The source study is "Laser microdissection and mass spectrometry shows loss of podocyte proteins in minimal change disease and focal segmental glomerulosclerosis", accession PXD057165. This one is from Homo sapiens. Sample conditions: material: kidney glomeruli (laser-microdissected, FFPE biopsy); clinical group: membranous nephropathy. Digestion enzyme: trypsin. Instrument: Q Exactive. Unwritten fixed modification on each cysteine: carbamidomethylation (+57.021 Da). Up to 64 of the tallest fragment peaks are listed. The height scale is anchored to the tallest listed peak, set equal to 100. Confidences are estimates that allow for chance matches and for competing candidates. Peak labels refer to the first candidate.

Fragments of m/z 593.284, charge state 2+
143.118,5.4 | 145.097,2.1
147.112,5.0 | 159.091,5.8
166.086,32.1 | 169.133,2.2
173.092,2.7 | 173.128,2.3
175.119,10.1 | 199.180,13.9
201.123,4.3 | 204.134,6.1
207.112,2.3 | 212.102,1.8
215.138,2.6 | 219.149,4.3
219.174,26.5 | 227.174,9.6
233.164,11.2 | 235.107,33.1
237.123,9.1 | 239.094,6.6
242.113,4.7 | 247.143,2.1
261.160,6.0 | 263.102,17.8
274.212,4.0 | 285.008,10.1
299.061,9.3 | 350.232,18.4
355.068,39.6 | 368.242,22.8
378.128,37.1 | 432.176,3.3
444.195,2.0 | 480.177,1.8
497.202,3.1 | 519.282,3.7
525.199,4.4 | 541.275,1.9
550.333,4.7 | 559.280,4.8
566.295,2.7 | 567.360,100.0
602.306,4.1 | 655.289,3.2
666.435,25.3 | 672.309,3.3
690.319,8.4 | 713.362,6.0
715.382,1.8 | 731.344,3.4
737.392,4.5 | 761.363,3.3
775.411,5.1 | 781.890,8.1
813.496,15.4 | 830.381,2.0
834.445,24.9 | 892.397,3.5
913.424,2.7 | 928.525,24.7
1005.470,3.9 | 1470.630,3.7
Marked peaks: 166.086 = y1+, 237.123 = y2+, 261.160 = b2+, 559.280 = b6+, 690.319 = b7+, 761.363 = b8+, 541.275 = b6-H2O+, 672.309 = b7-H2O+, 830.381 = b9-H2O+, 233.164 = a2+
Candidate: IFGPGSMASTAF
Probability: 0.90
Matched intensity: 12%